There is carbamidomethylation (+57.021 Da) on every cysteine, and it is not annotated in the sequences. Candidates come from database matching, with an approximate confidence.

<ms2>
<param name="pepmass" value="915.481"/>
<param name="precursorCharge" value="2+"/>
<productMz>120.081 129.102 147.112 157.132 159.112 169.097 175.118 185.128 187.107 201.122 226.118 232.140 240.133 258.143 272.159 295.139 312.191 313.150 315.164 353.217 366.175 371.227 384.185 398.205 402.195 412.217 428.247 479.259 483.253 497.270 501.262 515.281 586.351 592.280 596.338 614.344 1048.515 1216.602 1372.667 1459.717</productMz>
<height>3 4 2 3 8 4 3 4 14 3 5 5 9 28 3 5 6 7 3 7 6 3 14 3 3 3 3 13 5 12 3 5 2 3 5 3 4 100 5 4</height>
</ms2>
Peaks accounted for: 175.118 -> y1 +R, 232.140 -> y2 +G, 592.280 -> y5 +CTV, 1048.515 -> y10, 1216.602 -> y12 +PA, 1459.717 -> y15 +SGV, 187.107 -> b2 +SV, 258.143 -> b3 +A, 371.227 -> b4 +L, 515.281 -> b6 +SG, 614.344 -> b7 +V, 169.097 -> b2-18, 240.133 -> b3-18, 353.217 -> b4-18, 497.270 -> b6-18, 596.338 -> b7-18, 159.112 -> a2, 586.351 -> a7, 157.132 -> internal-AL-28, 185.128 -> internal-AL, 201.122 -> internal-LS, 226.118 -> internal-PAG, 272.159 -> internal-ALS
Shortlist:
1. SVALSGVPAGNTALCTVGR (prob. 98%)
Modified residues: only the fixed ones; Molecular formula: C76H132N24O26S; Monoisotopic mass: 1828.9465 Da; Matched intensity: 73%; Bond coverage: 9 of 18; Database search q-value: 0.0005; Measured neutral mass: 1828.947 Da

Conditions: For digestion, trypsin was used. The spectra were recorded on Q Exactive. Fragment m/z values are singly charged equivalents where a charge could be assigned, and as recorded otherwise.